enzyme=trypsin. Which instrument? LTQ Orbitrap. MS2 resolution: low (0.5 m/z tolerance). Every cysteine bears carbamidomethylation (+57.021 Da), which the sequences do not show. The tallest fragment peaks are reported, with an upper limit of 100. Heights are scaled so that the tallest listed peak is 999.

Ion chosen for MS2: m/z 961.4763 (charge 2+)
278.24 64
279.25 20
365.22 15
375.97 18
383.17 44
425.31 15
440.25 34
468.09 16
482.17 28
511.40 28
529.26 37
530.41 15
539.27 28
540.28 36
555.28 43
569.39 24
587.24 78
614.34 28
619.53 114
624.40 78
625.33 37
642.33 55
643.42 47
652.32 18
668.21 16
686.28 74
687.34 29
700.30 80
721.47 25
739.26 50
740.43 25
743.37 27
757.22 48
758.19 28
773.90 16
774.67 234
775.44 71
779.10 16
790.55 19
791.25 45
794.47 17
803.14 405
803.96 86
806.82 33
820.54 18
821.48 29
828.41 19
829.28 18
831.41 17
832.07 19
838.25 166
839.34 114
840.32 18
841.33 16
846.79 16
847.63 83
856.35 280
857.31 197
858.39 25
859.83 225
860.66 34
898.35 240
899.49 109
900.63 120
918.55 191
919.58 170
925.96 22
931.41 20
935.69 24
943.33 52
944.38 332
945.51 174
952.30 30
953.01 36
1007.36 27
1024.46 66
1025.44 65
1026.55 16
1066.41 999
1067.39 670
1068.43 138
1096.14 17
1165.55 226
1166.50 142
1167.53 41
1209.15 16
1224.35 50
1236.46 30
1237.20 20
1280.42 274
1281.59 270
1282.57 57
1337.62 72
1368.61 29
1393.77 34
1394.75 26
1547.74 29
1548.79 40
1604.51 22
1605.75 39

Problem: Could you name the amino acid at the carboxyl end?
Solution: That is arginine (R).

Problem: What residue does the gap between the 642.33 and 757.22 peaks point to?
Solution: Delta = 114.89; match: aspartate (D) (residue mass 115.03).

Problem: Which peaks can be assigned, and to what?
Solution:
* 529.26 = b6
* 530.41 = b6 isotope
* 555.28 = y5
* 614.34 = a7
* 624.40 = b7-H2O
* 625.33 = b7-H2O isotope
* 642.33 = b7
* 686.28 = y6
* 687.34 = y6 isotope
* 739.26 = b8-H2O
* 740.43 = b8-H2O isotope
* 757.22 = b8
* 758.19 = b8 isotope
* 774.67 = y15^2+
* 803.14 = y16^2+
* 838.25 = b9-H2O
* 839.34 = b9-H2O isotope
* 856.35 = b9
* 857.31 = b9 isotope
* 859.83 = y17^2+
* 898.35 = y8
* 899.49 = y8 isotope
* 1024.46 = b11
* 1066.41 = y10
* 1067.39 = y10 isotope
* 1165.55 = y11
* 1166.50 = y11 isotope
* 1236.46 = b13
* 1280.42 = y12
* 1281.59 = y12 isotope
* 1547.74 = y15

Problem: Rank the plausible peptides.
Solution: GFIGPGIDVPAPDMSTGER(+6.02) (0.99)

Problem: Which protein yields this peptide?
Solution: Glutamate dehydrogenase 1, mitochondrial (Glud1, P26443), residues 213 to 231.